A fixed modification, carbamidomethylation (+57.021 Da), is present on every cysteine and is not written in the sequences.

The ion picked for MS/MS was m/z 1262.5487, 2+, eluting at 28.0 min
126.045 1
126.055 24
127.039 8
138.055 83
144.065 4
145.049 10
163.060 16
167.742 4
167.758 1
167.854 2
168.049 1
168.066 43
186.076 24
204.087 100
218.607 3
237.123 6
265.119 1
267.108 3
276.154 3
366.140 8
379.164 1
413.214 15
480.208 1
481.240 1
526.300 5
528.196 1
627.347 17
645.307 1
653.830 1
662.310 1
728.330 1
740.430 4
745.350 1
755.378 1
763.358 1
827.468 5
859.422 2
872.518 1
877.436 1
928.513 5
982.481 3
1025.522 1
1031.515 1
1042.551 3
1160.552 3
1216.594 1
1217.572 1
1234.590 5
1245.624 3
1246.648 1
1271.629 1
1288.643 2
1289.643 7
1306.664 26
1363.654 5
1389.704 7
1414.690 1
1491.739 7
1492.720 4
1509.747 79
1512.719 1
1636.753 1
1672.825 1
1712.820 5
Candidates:
1) TYN(HexNAc2Hex5)TSITIHEK picked at isotope +1 (confidence 90%)
Modified residues: an N-glycan of composition HexNAc2Hex5 on N3
Elemental formula: C103H167N17O55
Monoisotopic mass: 2522.0793 Da
Intensity explained: 78%
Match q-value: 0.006
Protein match: Mucin-2 (Fcgbpl1, E9PVG8)
Measured neutral mass: 2523.083 Da (M+1 peak)
Order not fixed by the main ion series: T1-Y2
Peak annotations:
276.15  y2+
413.21  y3+
526.30  y4+
627.35  y5+
740.43  y6+
827.47  y7+
928.51  y8+
1042.55  y9+
265.12  b2+
379.16  b3+
480.21  b4+
1031.52  b9+
1160.55  b10+
1025.52  y9-NH3+
662.31  b6-H2O+
763.36  b7-H2O+
877.44  b8-NH3+
237.12  a2+
138.06  HexNAc fragment oxonium
144.07  HexNAc fragment oxonium
168.07  HexNAc-2H2O oxonium
186.08  HexNAc-H2O oxonium
204.09  HexNAc oxonium
366.14  HexHexNAc oxonium
528.20  Hex2HexNAc oxonium
653.83  Y0++
755.38  Y1++
1306.66  Y0+
1509.75  Y1+
1712.82  Y2+
267.11  internal HE
481.24  internal TIHE

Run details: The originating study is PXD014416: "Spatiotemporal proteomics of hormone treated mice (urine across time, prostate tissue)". Species of origin: Mus musculus. A mouse model of hormone-induced urinary dysfunction (bladder outlet obstruction) was studied by label-free proteomics. Urine was collected from the same mice before and after 2, 4 and 8 weeks of hormone pellet treatment, and prostate tissue from treated and untreated mice was collected after 8 weeks. Conditions of this sample: material: prostate; treatment: untreated; time: 8 weeks. Enzyme used for proteolysis: trypsin. Setup: Q Exactive, HCD.